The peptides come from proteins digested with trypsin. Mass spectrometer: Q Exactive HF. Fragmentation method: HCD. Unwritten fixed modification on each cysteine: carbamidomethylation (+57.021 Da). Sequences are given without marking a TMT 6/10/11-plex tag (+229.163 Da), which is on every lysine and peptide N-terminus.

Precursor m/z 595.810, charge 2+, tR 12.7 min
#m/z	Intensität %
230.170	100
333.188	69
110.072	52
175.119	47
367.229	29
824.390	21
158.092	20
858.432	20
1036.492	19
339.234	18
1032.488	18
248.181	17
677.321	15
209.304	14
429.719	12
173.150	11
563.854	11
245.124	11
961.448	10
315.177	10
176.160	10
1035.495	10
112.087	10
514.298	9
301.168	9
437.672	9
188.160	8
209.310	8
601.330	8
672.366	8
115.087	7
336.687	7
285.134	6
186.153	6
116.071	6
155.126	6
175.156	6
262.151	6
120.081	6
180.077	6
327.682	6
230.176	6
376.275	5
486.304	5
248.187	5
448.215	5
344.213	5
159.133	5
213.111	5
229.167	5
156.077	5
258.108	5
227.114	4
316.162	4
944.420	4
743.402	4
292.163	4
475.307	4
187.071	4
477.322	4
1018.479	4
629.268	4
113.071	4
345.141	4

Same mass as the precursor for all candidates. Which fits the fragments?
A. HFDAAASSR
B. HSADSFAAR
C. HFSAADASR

C: HFSAADASR. b and y ions that find a matching peak: 6 for A, 3 for B and 14 for C.

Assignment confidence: high
Peak labels: [(110.072, "imm. H"), (112.087, "imm. R-NH3"), (120.081, "imm. F"), (158.092, "y1-NH3"), (175.119, "y1"), (187.071, "internal-AD"), (230.170, "whole tag"), (245.124, "y2-NH3"), (258.108, "internal-AAD"), (262.151, "y2"), (315.177, "y3-H2O"), (316.162, "y3-NH3"), (327.682, "b4-H2O++"), (333.188, "y3"), (336.687, "b4++"), (339.234, "a1"), (345.141, "internal-SAAD"), (367.229, "b1"), (429.719, "b6++"), (448.215, "y4"), (486.304, "a2"), (514.298, "b2"), (601.330, "b3"), (672.366, "b4"), (677.321, "y7"), (743.402, "b5"), (824.390, "y8"), (858.432, "b6")]